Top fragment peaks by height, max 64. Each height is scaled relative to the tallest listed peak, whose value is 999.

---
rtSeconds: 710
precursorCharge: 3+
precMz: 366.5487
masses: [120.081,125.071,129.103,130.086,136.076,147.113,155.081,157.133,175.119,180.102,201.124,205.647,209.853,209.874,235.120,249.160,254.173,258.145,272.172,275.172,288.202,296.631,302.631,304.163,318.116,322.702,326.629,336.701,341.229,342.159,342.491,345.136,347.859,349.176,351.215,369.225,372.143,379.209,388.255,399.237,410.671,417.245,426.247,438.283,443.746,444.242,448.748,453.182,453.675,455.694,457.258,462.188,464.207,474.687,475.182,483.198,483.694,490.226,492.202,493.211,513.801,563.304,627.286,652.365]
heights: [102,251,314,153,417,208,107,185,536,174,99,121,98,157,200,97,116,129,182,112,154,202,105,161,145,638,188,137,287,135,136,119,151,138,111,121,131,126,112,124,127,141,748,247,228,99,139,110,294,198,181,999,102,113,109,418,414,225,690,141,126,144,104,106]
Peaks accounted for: a2 = 157.13, y1 = 175.12, y2 = 272.17, b6^2 = 336.70, b3 = 341.23, y3-H2O = 351.22, y3 = 369.23, y7^2 = 379.21, y4 = 426.25, b4 = 438.28, y8-NH3^2 = 448.75, y8^2 = 457.26, y9^2 = 513.80, y5 = 563.30
Plausible peptides:
* ALRPPHGPPR - confident, 99%
PTMs: none; Elemental formula: C49H80N18O11; Calculated monoisotopic mass: 1096.6254 Da; Precursor mass error: -1.0 ppm; Bonds covered: 9 of 9; Protein match: Endothelial cell-selective adhesion molecule (ESAM, Q96AP7); Precursor neutral mass: 1096.624 Da; Stretches of unproven order: none

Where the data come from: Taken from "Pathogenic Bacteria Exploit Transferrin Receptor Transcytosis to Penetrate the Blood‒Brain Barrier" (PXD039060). The sample was taken from Homo sapiens. Recorded for this sample: strain: HBMEC (human brain microvascular endothelial cells). The protease here was trypsin. The instrument was Q Exactive HF, and the fragmentation method was HCD.